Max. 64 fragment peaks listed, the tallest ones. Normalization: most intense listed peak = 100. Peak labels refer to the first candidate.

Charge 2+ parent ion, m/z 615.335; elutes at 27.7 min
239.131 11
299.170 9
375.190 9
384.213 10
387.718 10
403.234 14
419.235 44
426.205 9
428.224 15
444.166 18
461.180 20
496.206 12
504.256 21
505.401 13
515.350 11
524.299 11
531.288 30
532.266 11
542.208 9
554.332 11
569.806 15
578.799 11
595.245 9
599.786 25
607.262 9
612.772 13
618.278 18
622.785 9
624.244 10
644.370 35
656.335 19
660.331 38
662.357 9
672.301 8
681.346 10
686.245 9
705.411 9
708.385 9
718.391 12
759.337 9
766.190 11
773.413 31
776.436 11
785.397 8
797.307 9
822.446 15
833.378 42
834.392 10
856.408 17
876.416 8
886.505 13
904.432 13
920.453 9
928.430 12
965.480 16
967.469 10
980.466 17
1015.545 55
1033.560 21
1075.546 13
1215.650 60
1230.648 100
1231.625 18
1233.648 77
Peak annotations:
mz,ion
532.266,y_5
660.331,y_6
773.413,y_7
886.505,y_8
1015.545,y_9
Peptide: TIEIIQNPSSK, 90%
PTMs: none
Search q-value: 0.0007
Precursor neutral mass: 1228.655 Da

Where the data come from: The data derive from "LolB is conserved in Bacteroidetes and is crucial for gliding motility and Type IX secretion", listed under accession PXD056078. Species sampled: Flavobacterium johnsoniae. Digestion of the proteins employed trypsin. The instrument used was timsTOF Pro.